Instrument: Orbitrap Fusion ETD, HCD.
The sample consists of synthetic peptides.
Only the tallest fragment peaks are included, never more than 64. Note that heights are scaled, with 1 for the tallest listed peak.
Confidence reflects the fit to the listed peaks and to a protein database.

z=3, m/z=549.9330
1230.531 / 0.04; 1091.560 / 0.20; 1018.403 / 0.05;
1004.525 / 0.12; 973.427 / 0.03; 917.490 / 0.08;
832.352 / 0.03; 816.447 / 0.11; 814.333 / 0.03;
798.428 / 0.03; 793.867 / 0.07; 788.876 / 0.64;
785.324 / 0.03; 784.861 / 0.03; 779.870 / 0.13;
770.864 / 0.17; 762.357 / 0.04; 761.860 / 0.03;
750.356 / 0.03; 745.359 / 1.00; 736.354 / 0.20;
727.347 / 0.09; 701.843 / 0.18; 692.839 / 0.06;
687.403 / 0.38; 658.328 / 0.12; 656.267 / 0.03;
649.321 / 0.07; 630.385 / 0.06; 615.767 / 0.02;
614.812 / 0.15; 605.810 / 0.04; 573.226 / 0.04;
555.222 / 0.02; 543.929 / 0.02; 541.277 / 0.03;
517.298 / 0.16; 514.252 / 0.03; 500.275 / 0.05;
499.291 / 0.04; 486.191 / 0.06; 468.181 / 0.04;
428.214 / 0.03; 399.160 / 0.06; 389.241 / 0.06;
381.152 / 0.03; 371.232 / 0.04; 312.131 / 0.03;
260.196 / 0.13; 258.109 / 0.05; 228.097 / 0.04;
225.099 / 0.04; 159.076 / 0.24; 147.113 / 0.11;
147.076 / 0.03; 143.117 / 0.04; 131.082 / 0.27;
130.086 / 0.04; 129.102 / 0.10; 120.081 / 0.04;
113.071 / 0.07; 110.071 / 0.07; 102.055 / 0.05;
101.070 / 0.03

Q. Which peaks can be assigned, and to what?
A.
ion	m/z
immonium Q	101.070
immonium E	102.055
immonium H	110.071
y1-H2O	129.102
y1-NH3	130.086
a2	131.082
y1	147.113
b2	159.076
int SH	225.099
b3-H2O	228.097
int QE	258.109
y2	260.196
int SSH	312.131
y3-H2O	371.232
y3	389.241
int SSSH	399.160
int EGLQ	428.214
y4-H2O	499.291
y4-NH3	500.275
y4	517.298
precursor-H2O+++	543.929
y11-H2O++	605.810
y11++	614.812
y5	630.385
y12-H2O++	649.321
y12++	658.328
y6	687.403
y13-H2O++	692.839
y13++	701.843
y14-H2O++	736.354
y14++	745.359
y15-H2O++	779.870
y15++	788.876
y7-H2O	798.428
b9-H2O	814.333
y7	816.447
y8	917.490
y9	1004.525
b11	1018.403
y10	1091.560

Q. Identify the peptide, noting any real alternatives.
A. ASSSSHSSTEGLQELK
ID confidence: 0.99
Other contenders: nothing close

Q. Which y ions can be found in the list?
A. y1, y2, y3, y4, y5, y6, y7, y8, y9, y10, y11, y12, y13, y14 and y15.

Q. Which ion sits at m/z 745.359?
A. The annotation at m/z 745.359 is y14++, which stands for the last 14 residues (SSSHSSTEGLQELK), charge 2+.

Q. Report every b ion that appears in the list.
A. b2 and b11.